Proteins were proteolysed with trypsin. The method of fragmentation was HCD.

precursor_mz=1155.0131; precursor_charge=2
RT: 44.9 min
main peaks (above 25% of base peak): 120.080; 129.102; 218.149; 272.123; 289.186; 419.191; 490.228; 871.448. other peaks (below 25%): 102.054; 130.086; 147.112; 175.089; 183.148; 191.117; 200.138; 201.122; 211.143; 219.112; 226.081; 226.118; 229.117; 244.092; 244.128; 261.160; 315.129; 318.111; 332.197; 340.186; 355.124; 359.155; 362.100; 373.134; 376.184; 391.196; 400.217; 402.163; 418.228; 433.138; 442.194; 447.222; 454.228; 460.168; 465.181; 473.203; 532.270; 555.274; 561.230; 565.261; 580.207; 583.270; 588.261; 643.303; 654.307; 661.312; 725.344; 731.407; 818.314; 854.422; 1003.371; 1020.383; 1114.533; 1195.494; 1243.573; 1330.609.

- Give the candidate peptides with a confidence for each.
  [+43.0058]-DIFAMDDKSENEPIENEAAK (confidence 0.99)

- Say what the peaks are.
  y1 at 147.112 | y2 at 218.149 | y3 at 289.186 | y4 at 418.228 | y5 at 532.270 | y6 at 661.312 | y8 at 871.448 | y10 at 1114.533 | y11 at 1243.573 | y12 at 1330.609 | b2 at 272.123 | b3 at 419.191 | b4 at 490.228 | b10 at 1195.494 | y1-18 at 129.102 | y1-17 at 130.086 | y2-18 at 200.138 | y2-17 at 201.122 | y4-18 at 400.217 | y6-18 at 643.303 | y8-17 at 854.422 | a2 at 244.128 | a3 at 391.196 | internal PI-28 at 183.148 | internal FA-28 at 191.117 | internal PI at 211.143 | internal FA at 219.112 | internal EN-18 at 226.081 | internal EN at 244.092 | internal IF at 261.160 | internal NEA at 315.129 | internal AMD at 318.111 | internal IFA at 332.197 | internal EPI at 340.186 | internal ENE-18 at 355.124 | internal DDK at 359.155 | internal MDD at 362.100 | internal ENE at 373.134 | internal AMDD at 433.138 | internal NEPI at 454.228 | internal SENE at 460.168 | internal FAMD at 465.181 | internal PIENE at 583.270 | internal PIENEA at 654.307 | Imm-E at 102.054 | Imm-F at 120.080